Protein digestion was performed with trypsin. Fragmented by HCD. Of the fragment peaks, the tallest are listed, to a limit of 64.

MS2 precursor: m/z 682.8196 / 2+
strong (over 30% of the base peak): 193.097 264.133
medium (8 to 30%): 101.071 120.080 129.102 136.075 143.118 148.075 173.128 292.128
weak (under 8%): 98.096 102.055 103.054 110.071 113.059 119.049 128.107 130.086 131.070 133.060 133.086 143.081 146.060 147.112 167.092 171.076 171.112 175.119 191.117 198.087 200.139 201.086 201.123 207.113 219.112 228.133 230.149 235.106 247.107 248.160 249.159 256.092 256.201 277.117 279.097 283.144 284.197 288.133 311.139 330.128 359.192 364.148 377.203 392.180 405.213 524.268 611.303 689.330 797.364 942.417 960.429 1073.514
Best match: (+57.02)-YALYDASFETK
Certainty: 0.70
Fragment matches:
  147.112 y1 +K
  248.160 y2 +T
  377.203 y3 +E
  524.268 y4 +F
  611.303 y5 +S
  797.364 y7 +DA
  960.429 y8 +Y
  1073.514 y9 +L
  292.128 b2 +(+57.02)-YA
  405.213 b3 +L
  129.102 y1-H2O
  130.086 y1-NH3
  230.149 y2-H2O
  359.192 y3-H2O
  942.417 y8-H2O
  193.097 a1
  264.133 a2
  207.113 internal SF-CO
  235.106 internal SF
  277.117 internal FE
  279.097 internal YD
  364.148 internal SFE
  392.180 internal LYD
  102.055 imm. E
  120.080 imm. F
  136.075 imm. Y